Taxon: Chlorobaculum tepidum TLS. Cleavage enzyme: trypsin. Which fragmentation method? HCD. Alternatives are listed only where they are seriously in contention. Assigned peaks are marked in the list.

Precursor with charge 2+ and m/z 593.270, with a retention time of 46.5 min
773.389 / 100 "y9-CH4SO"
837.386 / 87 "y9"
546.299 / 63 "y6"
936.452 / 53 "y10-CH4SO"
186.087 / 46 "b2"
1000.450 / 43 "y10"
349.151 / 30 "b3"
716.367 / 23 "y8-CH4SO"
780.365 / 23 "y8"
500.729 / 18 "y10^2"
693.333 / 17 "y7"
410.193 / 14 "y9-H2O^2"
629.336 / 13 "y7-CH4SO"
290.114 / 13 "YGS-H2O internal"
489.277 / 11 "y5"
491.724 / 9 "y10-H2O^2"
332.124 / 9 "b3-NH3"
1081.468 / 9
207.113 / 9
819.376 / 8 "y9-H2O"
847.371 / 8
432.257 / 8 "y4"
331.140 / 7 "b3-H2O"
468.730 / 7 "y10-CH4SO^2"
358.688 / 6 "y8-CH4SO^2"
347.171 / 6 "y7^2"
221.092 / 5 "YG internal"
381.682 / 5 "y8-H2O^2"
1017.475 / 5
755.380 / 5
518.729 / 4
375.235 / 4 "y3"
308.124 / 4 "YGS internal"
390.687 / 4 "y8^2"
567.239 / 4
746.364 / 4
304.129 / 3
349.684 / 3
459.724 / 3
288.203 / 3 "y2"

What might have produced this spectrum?
* NAYGSM[Oxidation]GGGSLR	confident

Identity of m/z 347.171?
m/z: 347.171 | Ion: y7^2 | Description: the last 7 residues (MGGGSLR), charge 2+

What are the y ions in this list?
y2, y3, y4, y5, y6, y7, y8, y9 and y10.

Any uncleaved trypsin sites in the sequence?
No site was missed.

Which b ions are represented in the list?
b2 and b3.